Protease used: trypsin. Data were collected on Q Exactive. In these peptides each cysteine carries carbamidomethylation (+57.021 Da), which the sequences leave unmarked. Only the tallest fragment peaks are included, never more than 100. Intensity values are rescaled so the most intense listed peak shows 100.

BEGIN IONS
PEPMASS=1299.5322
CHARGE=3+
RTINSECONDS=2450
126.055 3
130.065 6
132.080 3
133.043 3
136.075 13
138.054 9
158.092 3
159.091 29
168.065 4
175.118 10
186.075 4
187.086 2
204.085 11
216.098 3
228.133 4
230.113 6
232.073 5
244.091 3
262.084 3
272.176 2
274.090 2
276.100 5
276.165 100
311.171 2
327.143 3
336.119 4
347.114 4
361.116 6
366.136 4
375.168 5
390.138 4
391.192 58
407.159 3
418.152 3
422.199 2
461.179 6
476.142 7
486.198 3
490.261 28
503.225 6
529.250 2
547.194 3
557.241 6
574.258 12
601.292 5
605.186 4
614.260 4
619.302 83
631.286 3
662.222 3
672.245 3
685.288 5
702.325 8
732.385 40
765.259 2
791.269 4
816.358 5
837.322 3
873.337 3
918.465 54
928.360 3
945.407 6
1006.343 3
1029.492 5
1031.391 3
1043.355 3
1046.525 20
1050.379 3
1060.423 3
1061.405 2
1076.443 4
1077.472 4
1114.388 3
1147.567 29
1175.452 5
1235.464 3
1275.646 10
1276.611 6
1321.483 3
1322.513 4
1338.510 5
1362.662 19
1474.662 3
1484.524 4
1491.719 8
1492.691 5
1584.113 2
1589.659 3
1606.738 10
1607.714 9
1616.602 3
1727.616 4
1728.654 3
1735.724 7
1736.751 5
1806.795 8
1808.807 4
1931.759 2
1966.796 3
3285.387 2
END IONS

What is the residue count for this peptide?
The peptide is 33 residues long.

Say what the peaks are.
imm(C(cam)): 133.043
imm(Y): 136.075
y1-NH3: 158.092
imm(W): 159.091
y1: 175.118
SQ internal: 216.098
b2: 228.133
QT internal: 230.113
CA internal: 232.073
NE internal: 244.091
NM(ox) internal: 262.084
M(ox)Q internal: 276.100
y2: 276.165
b3-CH4SO: 311.171
YDG internal: 336.119
WC internal: 347.114
CAE internal: 361.116
b3: 375.168
y3: 391.192
AWC internal: 418.152
NM(ox)QA internal: 461.179
CAED internal: 476.142
b4-NH3: 486.198
y4: 490.261
b4: 503.225
WCAE internal: 547.194
b5-NH3: 557.241
b5: 574.258
y5-H2O: 601.292
b6-NH3: 614.260
y5: 619.302
b6: 631.286
b7-NH3: 685.288
b7: 702.325
y6: 732.385
b8: 816.358
y7: 918.465
b9: 945.407
y8-NH3: 1029.492
y8: 1046.525
b10: 1060.423
y9: 1147.567
b11: 1175.452
y10: 1275.646
b12-NH3: 1321.483
b12: 1338.510
y11: 1362.662
y12-NH3: 1474.662
y12: 1491.719
y13: 1606.738
b14: 1616.602
b16-NH3: 1727.616
y15: 1806.795

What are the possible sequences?
1. LNM(ox)QAGANEDDYYDGAWCAEDESQTQWIEVDTR [very strong, 99%]

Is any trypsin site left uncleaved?
It has none.